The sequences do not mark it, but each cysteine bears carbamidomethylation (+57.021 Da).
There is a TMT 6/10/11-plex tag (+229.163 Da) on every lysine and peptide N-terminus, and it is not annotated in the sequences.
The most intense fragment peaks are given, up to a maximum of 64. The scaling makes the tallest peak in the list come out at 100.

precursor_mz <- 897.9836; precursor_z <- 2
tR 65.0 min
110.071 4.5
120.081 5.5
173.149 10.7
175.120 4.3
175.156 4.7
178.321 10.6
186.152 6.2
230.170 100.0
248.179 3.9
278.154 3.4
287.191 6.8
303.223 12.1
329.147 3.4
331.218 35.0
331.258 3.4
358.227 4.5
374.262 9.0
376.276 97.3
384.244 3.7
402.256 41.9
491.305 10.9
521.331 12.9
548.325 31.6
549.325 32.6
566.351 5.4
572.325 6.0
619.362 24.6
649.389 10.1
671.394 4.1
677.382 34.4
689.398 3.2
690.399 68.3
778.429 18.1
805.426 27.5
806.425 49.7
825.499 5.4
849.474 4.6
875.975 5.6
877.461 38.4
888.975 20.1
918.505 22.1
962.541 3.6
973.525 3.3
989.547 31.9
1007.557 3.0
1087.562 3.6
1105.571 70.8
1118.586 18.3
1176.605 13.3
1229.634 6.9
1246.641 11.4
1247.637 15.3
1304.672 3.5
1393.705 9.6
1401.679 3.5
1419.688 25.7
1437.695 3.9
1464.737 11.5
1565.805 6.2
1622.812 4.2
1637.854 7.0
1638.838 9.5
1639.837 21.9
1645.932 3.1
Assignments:
y1 376.276
y2 491.305
y3 548.325
y4 619.362
y5 690.399
y6 805.426
y7 918.505
y8 989.547
y9 1118.586
y10 1246.641
y11 1393.705
y12 1464.737
b1 331.218
b2 402.256
b3 549.325
b4 677.382
b5 806.425
b6 877.461
b8 1105.571
b9 1176.605
b10 1247.637
b11 1304.672
b12 1419.688
b2-H2O 384.244
b7-NH3 973.525
b8-H2O 1087.562
b10-H2O 1229.634
b12-H2O 1401.679
a1 303.223
a2 374.262
a3 521.331
a4 649.389
a5 778.429
p-H2O++ 888.975
internal QEA 329.147
Imm-F 120.081
cleaved tag 230.170
Possible peptides:
* TAFQEALDAAGDK | 0.99
Molecular formula: C73[13C]8H129N17[15N]2O26
Calculated monoisotopic mass: 1793.9565 Da
Explained intensity: 85%
Protein: Thioredoxin (TXN, P10599)
Protein positions: 9-21
Taxon: Homo sapiens
Neutral mass: 1793.953 Da
Order taken from the database: none

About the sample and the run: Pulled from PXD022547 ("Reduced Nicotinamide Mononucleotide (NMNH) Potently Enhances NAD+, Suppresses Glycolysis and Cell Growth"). The sample analysed here came from Homo sapiens. Experimental condition: material: cultured cells. Proteolysis was carried out with trypsin. Spectra were acquired by HCD fragmentation; the instrument was Orbitrap Fusion Lumos.